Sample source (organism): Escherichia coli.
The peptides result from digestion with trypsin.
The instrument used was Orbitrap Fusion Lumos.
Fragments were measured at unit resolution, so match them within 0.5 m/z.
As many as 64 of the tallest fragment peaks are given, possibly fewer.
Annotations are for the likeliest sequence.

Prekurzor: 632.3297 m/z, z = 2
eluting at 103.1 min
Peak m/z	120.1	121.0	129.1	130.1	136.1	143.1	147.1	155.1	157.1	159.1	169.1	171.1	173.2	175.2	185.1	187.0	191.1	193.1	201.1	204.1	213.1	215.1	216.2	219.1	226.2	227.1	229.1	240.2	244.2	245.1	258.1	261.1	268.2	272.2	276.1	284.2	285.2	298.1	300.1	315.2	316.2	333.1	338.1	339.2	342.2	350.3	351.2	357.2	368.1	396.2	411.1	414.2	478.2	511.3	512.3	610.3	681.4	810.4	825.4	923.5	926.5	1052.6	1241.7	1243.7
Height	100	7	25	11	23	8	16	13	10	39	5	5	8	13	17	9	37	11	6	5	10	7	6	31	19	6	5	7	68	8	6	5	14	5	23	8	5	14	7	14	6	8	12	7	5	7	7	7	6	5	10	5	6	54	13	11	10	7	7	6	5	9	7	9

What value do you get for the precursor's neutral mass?
1262.645 Da, where the mass equals 2 times (m/z − 1.00728).

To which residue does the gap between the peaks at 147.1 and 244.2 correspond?
A residue mass of 97.1, that of proline (P), matches the observed gap of 97.1.

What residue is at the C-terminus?
K (lysine).

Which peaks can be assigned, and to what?
129.1 (y1-H2O); 136.1 (Imm-Y); 147.1 (y1); 159.1 (Imm-W); 191.1 (a2); 201.1 (b2-H2O); 219.1 (b2); 226.2 (y2-H2O); 244.2 (y2); 258.1 (b3-H2O); 276.1 (b3); 357.2 (y3); 396.2 (y4-H2O); 411.1 (a4); 414.2 (y4); 511.3 (y5); 512.3 (y5 isotope); 825.4 (y7)

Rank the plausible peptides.
FAGYWQPGLPK (0.99)